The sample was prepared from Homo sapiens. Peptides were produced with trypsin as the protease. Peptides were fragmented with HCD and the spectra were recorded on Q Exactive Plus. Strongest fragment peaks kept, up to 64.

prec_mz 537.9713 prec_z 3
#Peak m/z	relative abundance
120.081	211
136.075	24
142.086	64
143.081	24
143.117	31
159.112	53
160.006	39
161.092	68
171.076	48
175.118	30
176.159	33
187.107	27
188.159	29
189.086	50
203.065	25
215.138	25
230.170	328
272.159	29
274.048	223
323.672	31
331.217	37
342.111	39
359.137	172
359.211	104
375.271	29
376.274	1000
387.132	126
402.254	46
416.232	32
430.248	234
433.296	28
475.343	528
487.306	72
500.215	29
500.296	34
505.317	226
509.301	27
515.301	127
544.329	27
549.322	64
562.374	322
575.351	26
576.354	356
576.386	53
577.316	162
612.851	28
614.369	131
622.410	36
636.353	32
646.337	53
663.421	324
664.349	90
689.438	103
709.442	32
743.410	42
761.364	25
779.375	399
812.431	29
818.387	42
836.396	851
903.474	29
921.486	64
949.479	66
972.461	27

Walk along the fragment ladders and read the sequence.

Taking the precursor at m/z 537.9713 with its charge of 3+, we get a neutral mass of 1610.892 Da.

The y-ion series, read from the C-terminus, with a start of 19.018 (water plus a proton):
y1 376.274: +357.256 = K(+229.16)
y2 475.343: +99.069 = V
y3 562.374: +87.031 = S
y4 663.421: +101.047 = T
What remains between the final y ion and the whole peptide (MH+)? 948.48 = residues not identified by this step

The b series is read from the N-terminus and starts from a proton (1.007):
b1 359.211: +358.204 = E with the terminal +229.16
b2 430.248: +71.037 = A
b3 577.316: +147.068 = F
b4 664.349: +87.033 = S
b5 779.375: +115.026 = D
b6 836.396: +57.021 = G
b7 949.479: +113.083 = L/I

For the matched peptide, [+229.1629]-EAFSDGITSVK[+229.1629], the calculated mass is 1610.892 Da. The ladders do not distinguish L from I.

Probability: 0.99
Annotated peaks: imm F = 120.081, int(SV-CO) = 159.112, int(TS-CO) = 161.092, int(TS-H2O) = 171.076, int(SV) = 187.107, int(TS) = 189.086, int(SD) = 203.065, int(IT) = 215.138, intact tag = 230.170, int(GIT) = 272.159, a1 = 331.217, b1 = 359.211, y1 = 376.274, a2 = 402.254, b2 = 430.248, y2 = 475.343, a3 = 549.322, y3 = 562.374, b3 = 577.316, a4 = 636.353, b4-H2O = 646.337, y4 = 663.421, b4 = 664.349, b5-H2O = 761.364, b5 = 779.375, b6-H2O = 818.387, b6 = 836.396, a7 = 921.486, b7 = 949.479